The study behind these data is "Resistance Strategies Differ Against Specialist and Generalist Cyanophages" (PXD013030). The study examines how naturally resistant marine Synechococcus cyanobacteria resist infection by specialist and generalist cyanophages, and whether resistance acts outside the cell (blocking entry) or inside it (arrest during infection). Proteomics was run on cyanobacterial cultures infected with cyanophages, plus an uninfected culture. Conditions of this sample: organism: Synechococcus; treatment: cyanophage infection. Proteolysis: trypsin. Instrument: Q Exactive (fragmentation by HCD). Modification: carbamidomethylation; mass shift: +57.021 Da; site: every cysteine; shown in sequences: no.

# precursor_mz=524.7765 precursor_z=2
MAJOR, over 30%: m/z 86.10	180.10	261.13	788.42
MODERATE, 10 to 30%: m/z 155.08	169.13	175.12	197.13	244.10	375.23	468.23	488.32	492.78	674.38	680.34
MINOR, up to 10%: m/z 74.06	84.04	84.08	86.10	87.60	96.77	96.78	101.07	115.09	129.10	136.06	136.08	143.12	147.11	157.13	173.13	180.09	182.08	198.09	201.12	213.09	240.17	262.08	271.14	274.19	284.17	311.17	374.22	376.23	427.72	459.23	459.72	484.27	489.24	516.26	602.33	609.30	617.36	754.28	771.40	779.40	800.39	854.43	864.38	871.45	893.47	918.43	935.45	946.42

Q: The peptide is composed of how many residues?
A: It has 9 residues.

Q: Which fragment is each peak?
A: [(175.12, "y1"), (274.19, "y2"), (375.23, "y3"), (488.32, "y4"), (617.36, "y5"), (674.38, "y6"), (788.42, "y7"), (935.45, "y8"), (468.23, "y8²⁺"), (261.13, "b2"), (771.40, "y7-NH3"), (918.43, "y8-NH3"), (459.23, "y8-H2O²⁺"), (459.72, "y8-NH3²⁺"), (197.13, "b2-CH4SO"), (311.17, "b3-CH4SO"), (492.78, "parent-CH4SO²⁺"), (516.26, "parent-NH3²⁺"), (173.13, "int TV-CO"), (201.12, "int TV"), (262.08, "int M[+15.9949]N"), (74.06, "immonium T"), (84.04, "immonium E-H2O"), (86.10, "immonium L/I")]

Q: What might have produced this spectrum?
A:
1. LM[+15.9949]NGEITVR (99%)

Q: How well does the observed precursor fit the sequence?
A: We calculate m/z 524.7764, so the error is +0.2 ppm.

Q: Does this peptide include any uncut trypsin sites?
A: No, none.